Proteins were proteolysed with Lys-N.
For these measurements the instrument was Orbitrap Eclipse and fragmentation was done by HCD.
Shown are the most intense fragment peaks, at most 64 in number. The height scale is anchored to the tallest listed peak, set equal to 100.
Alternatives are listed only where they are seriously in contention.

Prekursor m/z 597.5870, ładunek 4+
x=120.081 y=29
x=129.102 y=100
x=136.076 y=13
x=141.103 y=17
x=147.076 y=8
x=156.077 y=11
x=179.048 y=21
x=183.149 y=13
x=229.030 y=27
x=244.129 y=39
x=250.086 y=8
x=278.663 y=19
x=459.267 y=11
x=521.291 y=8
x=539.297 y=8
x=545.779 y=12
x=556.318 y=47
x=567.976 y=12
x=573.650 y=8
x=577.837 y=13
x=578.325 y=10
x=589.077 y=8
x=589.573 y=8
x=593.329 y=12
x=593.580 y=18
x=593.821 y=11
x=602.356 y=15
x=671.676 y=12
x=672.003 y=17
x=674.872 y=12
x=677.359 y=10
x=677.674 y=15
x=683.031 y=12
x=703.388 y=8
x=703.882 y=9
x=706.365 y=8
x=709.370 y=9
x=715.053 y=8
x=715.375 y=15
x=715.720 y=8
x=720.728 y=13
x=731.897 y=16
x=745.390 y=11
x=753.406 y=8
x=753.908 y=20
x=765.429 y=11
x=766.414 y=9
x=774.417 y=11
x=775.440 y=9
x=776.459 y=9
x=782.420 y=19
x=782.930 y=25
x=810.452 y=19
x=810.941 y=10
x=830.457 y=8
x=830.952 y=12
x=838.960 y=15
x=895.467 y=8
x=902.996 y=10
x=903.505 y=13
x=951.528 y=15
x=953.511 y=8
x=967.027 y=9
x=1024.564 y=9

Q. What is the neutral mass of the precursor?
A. Evaluating 4 × (m/z − 1.00728) gives 2386.319 Da.

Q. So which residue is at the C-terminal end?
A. Asparagine, symbol N.

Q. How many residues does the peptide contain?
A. Residues: 20.

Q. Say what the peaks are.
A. y4+ (459.27), y5+ +P (556.32), y5++ (278.66), y9++ (521.29), y10++ +I (577.84), y11++ +H(+57.02) (674.87), y12++ +N (731.90), y13++ +T (782.42), y14++ +L (838.96), y15++ +Q (903.00), y16++ +Q (967.03), y17+++ +N (683.03), y18+++ +L (720.73), b14+++ (573.65), y5-NH3+ (539.30), y9-NH3+ (1024.56), y14-NH3++ (830.46), precursor-NH3++++ (593.33), precursor-NH3++++ 13C (593.58), y14-NH3++ 13C (830.95), y15++ 13C (903.51)

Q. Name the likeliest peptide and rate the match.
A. KVLNQQLTNH(+57.02)IRDTLPGLRN [90%]

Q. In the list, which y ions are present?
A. y4, y5, y9, y10, y11, y12, y13, y14, y15, y16, y17 and y18.

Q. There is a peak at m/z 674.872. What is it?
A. That's y11++ at m/z 674.872, in other words the last 11 residues (HIRDTLPGLRN), charge 2+.

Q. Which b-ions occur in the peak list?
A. b14.